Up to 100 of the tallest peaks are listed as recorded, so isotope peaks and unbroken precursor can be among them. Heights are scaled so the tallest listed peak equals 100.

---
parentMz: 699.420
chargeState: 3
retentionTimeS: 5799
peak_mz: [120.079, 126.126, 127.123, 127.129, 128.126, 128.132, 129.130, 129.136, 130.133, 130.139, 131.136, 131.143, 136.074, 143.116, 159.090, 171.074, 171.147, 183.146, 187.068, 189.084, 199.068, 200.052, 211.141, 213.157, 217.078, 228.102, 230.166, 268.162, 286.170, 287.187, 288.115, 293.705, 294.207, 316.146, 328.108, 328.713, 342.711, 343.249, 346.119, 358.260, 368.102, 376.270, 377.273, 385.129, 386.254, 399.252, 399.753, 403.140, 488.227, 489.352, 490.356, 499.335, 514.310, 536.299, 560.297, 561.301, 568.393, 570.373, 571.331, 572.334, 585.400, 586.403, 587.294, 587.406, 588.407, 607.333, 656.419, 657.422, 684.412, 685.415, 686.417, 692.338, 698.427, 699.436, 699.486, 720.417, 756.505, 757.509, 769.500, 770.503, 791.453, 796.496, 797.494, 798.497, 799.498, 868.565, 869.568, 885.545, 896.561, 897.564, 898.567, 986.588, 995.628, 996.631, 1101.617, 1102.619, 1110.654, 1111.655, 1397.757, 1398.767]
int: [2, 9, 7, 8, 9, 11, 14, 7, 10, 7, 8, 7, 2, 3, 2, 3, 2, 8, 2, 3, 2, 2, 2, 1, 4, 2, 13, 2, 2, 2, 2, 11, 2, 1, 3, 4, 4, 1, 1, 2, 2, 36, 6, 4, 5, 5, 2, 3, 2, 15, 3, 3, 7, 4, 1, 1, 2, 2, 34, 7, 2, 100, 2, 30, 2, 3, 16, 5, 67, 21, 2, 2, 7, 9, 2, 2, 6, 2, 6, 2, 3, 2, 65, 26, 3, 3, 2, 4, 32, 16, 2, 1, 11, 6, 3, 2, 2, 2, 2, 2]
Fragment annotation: reporter ion = 126.13, reporter ion = 127.12, reporter ion = 127.13, reporter ion = 128.13, reporter ion = 128.13, reporter ion = 129.13, reporter ion = 129.14, reporter ion = 130.13, reporter ion = 130.14, reporter ion = 131.14, reporter ion = 131.14, int IP-28 = 183.15, int EG = 187.07, int N(+0.98)T-28 = 189.08, int N(+0.98)T-18 = 199.07, int IP = 211.14, int IV = 213.16, int N(+0.98)T = 217.08, intact tag = 230.17, int GIP = 268.16, b1 = 287.19, int TEG = 288.12, y3^2 = 293.71, y3^2+i = 294.21, int VN(+0.98)T = 316.15, int N(+0.98)TE-18 = 328.11, int N(+0.98)TE = 346.12, a2 = 358.26, y1 = 376.27, y1+i = 377.27, b2 = 386.25, int N(+0.98)TEG = 403.14, y2 = 489.35, y2+i = 490.36, b3 = 514.31, y3-18 = 568.39, b4 = 571.33, b4+i = 572.33, y3 = 586.40, y3+i = 587.41, y3+2i = 588.41, a5 = 656.42, a5+i = 657.42, b5 = 684.41, b5+i = 685.42, b5+2i = 686.42, y5 = 756.51, y5+i = 757.51, a6 = 769.50, a6+i = 770.50, b6 = 797.49, b6+i = 798.50, b6+2i = 799.50, a7 = 868.57, a7+i = 869.57, y6 = 885.55, b7 = 896.56, b7+i = 897.56, b7+2i = 898.57, y7 = 986.59, b8 = 995.63, b8+i = 996.63, y8 = 1101.62, y8+i = 1102.62, b9 = 1110.65, b9+i = 1111.66, b12 = 1397.76, b12+i = 1398.77
Top hit: (+229.16)-GVQGIIVVN(+0.98)TEGIPIK(+229.16) - 99%
Modifications: a TMT 6/10/11-plex tag on the N-terminus, deamidation on N9 and a TMT 6/10/11-plex tag on K16 | Molecular formula: C90[13C]8H168N20[15N]2O27 | Monoisotopic mass: 2095.2658 Da | From protein: Dynein light chain roadblock-type 1 (Dynlrb1, P62627) | Taxon: Mus musculus | Residues the ladder does not order: none

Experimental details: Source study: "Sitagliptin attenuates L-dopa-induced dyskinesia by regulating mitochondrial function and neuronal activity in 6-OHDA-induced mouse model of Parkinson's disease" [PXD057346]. The sample comes from Mus musculus. Conditions of this sample: run type: fraction series; material: striatum; mixed conditions: vehicle + L-dopa and sitagliptin + L-dopa; fraction: fraction 05. The protease used was trypsin. Spectra were recorded on Orbitrap Exploris 240 using HCD fragmentation.